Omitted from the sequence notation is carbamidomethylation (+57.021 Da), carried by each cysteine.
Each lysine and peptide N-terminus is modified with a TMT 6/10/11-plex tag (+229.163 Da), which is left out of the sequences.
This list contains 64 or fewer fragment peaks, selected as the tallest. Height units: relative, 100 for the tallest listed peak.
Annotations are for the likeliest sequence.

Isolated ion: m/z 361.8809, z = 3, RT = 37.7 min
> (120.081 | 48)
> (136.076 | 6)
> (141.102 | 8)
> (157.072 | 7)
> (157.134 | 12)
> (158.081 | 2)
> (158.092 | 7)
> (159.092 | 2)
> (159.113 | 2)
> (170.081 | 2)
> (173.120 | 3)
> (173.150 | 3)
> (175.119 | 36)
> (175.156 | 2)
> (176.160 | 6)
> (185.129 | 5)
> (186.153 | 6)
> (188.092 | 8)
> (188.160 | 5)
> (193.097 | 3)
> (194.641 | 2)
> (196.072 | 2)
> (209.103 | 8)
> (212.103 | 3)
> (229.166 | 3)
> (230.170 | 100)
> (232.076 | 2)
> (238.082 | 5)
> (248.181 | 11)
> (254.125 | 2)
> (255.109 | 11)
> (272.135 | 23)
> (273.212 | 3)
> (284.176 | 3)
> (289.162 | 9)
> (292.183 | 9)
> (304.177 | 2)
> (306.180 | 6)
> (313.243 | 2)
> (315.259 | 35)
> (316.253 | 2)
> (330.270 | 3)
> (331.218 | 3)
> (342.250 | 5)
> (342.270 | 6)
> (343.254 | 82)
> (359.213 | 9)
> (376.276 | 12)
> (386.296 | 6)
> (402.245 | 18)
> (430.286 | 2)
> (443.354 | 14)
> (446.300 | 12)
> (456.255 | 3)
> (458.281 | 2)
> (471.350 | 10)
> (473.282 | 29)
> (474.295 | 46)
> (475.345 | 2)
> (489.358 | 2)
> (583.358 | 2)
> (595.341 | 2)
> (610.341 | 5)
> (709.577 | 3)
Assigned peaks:
175.119 y1 +R
289.162 y2 +N
402.245 y3 +I
473.282 y4 +A
610.341 y5 +H
343.254 b1 +I
474.295 b2 +M
306.180 b3++ +H
158.092 y1-NH3
272.135 y2-NH3
456.255 y4-NH3
315.259 a1
446.300 a2
583.358 a3
157.134 internal-AI-CO
185.129 internal-AI
209.103 internal-HA
230.170 tag ion
Best candidate: IMHAINR
Conf.: 0.99
Modifications: only the fixed ones
Intensity explained: 63%
Backbone bonds with an ion: 6 of 6

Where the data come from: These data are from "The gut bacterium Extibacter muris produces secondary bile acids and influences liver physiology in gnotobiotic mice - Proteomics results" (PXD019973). Sample source (organism): Mus musculus. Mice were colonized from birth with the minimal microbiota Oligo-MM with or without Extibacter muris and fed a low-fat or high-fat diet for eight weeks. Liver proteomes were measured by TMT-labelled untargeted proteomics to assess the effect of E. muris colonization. Experimental condition: material: liver. Protein cleavage by trypsin. Source instrument: Q Exactive HF.